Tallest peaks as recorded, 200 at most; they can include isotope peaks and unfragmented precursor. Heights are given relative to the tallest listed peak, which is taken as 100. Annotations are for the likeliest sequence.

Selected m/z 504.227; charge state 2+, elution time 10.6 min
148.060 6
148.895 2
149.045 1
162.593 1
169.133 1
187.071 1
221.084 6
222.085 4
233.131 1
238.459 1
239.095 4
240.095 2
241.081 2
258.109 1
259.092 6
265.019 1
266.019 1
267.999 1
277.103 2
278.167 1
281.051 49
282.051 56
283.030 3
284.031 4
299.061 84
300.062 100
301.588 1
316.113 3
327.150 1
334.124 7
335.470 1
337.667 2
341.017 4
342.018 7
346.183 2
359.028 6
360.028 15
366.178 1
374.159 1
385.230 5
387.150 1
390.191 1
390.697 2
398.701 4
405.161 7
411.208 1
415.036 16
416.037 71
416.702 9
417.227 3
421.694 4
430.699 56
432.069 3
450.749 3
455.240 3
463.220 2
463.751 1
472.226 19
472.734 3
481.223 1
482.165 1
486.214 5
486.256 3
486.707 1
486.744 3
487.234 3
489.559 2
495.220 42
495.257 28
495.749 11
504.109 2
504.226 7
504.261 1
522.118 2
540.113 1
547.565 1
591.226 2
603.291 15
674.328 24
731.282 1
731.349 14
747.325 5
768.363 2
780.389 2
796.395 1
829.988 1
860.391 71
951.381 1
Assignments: y1 +E = 148.06, y2 +E = 277.10, y3 +G = 334.12, y4 +A = 405.16, y6 +GE = 591.23, y7 +R = 747.33, b3 +M(ox)LR = 417.23, b5 +GE = 603.29, b6 +A = 674.33, b6++ = 337.67, b7 +G = 731.35, b7++ = 366.18, b8 +E = 860.39, b8++ = 430.70, y2-H2O = 259.09, y3-H2O = 316.11, y4-H2O = 387.15, b8-CH4SO = 796.40, b8-H2O++ = 421.69, a2 = 233.13, p-CH4SO++ = 472.23, p-H2O++ = 495.22, p++ = 504.23, internal GEA = 258.11
Match: M(ox)LRGEAGEE 99%
PTMs: oxidation on M1
Molecular formula: C39H66N12O17S
Theoretical neutral mass: 1006.4390 Da
Share of listed intensity explained: 35%
Bonds covered: 6 of 8
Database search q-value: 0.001
Precursor neutral mass: 1006.439 Da

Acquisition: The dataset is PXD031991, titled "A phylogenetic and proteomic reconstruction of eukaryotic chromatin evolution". Conditions of this sample: organism: Acanthamoeba castellanii; extract: acid-extracted histones. Proteins were subjected to digestion with trypsin. For these measurements the instrument was Orbitrap Fusion Lumos and fragmentation was done by CID.